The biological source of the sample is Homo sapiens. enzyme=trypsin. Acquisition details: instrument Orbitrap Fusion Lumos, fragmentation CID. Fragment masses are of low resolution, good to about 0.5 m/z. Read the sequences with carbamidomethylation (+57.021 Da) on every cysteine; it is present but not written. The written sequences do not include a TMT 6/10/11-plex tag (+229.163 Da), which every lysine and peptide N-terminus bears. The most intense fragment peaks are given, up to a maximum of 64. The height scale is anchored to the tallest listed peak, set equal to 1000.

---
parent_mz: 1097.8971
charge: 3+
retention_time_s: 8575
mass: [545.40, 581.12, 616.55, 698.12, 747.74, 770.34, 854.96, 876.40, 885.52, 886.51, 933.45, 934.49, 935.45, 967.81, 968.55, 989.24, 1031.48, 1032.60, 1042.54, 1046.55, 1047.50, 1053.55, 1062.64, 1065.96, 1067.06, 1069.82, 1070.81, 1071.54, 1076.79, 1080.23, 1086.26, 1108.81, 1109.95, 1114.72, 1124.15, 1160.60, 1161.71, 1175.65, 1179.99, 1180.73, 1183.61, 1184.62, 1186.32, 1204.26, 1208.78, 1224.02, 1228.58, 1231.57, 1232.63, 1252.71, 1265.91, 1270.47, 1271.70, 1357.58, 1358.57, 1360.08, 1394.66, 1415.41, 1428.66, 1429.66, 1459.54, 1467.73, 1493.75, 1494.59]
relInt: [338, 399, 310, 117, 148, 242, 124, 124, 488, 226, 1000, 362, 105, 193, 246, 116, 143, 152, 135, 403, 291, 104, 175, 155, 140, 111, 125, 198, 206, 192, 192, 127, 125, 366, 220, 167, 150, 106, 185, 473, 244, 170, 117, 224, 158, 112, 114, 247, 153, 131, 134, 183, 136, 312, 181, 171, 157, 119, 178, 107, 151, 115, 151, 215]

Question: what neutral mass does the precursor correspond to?
3290.669 Da [(m/z − 1.00728) × 3].

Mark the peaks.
{"y8": 876.40, "y9 +G": 933.45, "y10 +I": 1046.55, "y11 +H": 1183.61, "y12 +S": 1270.47, "y13 +S": 1357.58, "y14 +A": 1428.66, "y19++": 1031.48, "y23++": 1204.26, "y29++": 1467.73, "b7": 885.52, "b8 +F": 1032.60, "b9++ +G": 545.40, "b10 +A": 1160.60, "b11 +A": 1231.57, "b11++": 616.55, "b12 +Y": 1394.66, "b13 +V": 1493.75, "b21++": 1179.99, "b22++ +G": 1208.78, "b23++ +N": 1265.91, "b27++": 1459.54, "b9-H2O": 1071.54, "b20-H2O++": 1114.72, "y12-H2O or y24-H2O++": 1252.71, "b7 13C": 886.51, "y9 13C": 934.49, "y10 13C": 1047.50, "b10 13C": 1161.71, "y11 13C": 1184.62, "b11 13C": 1232.63, "y13 13C": 1358.57, "y14 13C": 1429.66}

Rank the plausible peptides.
ELGGAIDFGAAYVLEQASSHIGNSTQATVR (0.99)

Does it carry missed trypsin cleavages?
There are none.

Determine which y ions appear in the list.
y8, y9, y10, y11, y12, y13, y14, y19, y23 and y29.

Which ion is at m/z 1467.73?
You are looking at y29++ at m/z 1467.73, which corresponds to the last 29 residues (LGGAIDFGAAYVLEQASSHIGNSTQATVR), charge 2+.